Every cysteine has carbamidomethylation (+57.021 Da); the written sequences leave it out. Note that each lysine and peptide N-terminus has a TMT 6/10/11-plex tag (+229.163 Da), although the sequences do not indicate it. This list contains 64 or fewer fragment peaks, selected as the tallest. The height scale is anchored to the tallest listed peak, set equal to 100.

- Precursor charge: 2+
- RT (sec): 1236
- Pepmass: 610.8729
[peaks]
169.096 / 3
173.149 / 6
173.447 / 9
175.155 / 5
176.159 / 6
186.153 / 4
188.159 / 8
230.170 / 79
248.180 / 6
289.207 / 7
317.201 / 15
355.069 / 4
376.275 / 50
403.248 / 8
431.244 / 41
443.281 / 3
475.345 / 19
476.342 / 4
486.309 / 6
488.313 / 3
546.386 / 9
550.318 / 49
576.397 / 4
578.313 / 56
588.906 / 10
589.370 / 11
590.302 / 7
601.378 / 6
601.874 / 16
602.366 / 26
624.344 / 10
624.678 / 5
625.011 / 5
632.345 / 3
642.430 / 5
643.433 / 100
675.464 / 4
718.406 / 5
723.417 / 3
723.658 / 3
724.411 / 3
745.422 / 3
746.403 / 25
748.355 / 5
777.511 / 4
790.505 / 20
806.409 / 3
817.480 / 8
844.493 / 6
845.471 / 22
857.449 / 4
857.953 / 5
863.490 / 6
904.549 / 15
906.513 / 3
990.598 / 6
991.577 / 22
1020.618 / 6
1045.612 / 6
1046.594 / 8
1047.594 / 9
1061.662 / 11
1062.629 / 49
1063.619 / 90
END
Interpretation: SNFPAVK
How sure: very strong
Runners-up: none
Modified residues: only the fixed ones; Precursor error: -1.5 ppm; Matched intensity: 59%; Cleavages seen: 6 of 6; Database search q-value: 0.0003; Precursor neutral mass: 1219.731 Da; Stretches of unproven order: none
Annotation: y4 643.433, tag ion 230.170, b3 578.313, y1 376.275, a3 550.318, b2 431.244, parent-NH3++ 602.366, b5 746.403, b6 845.471, y5 790.505, y2 475.345, parent-H2O++ 601.874, y6 904.549, b1 317.201, y3 546.386, a6 817.480, a2 403.248, a1 289.207, a5 718.406, PA internal 169.096

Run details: Sample species: Arabidopsis thaliana. Sample details: material: seedling. Proteolytic enzyme: trypsin. Acquisition details: instrument Q Exactive, fragmentation HCD.